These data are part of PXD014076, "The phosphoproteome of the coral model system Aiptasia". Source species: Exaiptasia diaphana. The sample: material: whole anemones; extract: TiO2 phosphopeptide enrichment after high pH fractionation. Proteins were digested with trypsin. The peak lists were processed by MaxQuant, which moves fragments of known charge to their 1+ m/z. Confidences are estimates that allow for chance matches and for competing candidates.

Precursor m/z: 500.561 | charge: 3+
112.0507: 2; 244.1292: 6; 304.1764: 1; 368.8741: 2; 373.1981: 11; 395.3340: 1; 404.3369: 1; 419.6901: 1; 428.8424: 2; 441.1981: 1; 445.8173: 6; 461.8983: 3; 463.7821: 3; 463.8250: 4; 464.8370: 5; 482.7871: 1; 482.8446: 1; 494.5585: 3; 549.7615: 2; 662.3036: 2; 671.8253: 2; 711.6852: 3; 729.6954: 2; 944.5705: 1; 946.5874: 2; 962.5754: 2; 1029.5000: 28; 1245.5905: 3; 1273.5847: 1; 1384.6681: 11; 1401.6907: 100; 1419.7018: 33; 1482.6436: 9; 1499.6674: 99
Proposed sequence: RFS[Phospho]PNRGQMGNR
Assignment confidence: probable, 90%
Theoretical neutral mass: 1498.6613 Da
Share of listed intensity explained: 42%
Bond coverage: 3 of 11
Precursor neutral mass: 1498.661 Da
Marked peaks:
1499.6674  prec
1029.5000  y9
373.1981  b3-H3PO4
494.5585  prec-H2O^3+
1245.5905  y11-H3PO4
549.7615  y10-H3PO4^2+
662.3036  y6
304.1764  b2
419.6901  b6^2+